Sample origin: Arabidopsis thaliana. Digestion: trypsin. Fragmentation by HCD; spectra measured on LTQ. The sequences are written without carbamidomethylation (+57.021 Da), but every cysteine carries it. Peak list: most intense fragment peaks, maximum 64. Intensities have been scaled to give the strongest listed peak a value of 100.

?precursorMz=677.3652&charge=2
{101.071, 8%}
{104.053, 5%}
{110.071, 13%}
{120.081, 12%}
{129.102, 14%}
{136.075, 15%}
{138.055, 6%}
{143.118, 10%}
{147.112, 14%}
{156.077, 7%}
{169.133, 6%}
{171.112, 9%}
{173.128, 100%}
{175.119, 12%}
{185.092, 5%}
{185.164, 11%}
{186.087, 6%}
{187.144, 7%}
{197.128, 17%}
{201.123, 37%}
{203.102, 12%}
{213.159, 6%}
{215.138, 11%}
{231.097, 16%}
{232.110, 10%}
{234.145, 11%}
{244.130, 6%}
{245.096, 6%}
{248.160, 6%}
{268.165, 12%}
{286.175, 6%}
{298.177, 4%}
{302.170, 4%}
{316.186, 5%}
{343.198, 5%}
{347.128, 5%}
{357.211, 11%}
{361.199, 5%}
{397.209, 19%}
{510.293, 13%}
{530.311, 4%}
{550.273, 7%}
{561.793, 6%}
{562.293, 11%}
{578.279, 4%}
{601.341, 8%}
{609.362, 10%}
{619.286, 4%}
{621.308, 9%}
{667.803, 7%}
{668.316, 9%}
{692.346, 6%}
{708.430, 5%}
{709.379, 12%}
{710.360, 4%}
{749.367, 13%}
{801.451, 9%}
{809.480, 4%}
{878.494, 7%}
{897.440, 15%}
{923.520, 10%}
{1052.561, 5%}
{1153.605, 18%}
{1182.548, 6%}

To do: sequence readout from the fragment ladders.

The precursor m/z of 677.3652 at charge 2+ translates to a neutral mass of 1352.716 Da.

y series from the C-terminal end, starting value H2O + H+ (19.018):
y1 147.112: +128.094 = K
y2 234.145: +87.033 = S
y3 397.209: +163.064 = Y
y4 510.293: +113.084 = L/I
y5 609.362: +99.069 = V
y6 708.430: +99.068 = V
y7 809.480: +101.050 = T
y8 923.520: +114.040 = N
y9 1052.561: +129.041 = E
y10 1153.605: +101.044 = T
MH+ minus the last y ion: 200.12 = a mass that would fit L/I + S, or T + V

The b series is read from the N-terminus and starts from a proton (1.007):
b2 201.123: +200.116 = a mass that would fit L/I + S, or T + V
b3 302.170: +101.047 = T

Result: <200.116>TENTVVLYSK, incomplete where a mass is shown. Each L may be isoleucine.

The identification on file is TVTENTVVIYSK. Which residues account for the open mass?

200.116 Da is TV, whose residues add up to 200.116.
Calculated mass 1352.719 Da; observed 1352.716 Da.

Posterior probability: 0.99
Ion assignments: 129.102 y1-H2O; 136.075 Y immonium; 147.112 y1; 173.128 a2; 201.123 b2; 234.145 y2; 302.170 b3; 397.209 y3; 510.293 y4; 609.362 y5; 708.430 y6; 809.480 y7; 923.520 y8; 1052.561 y9; 1153.605 y10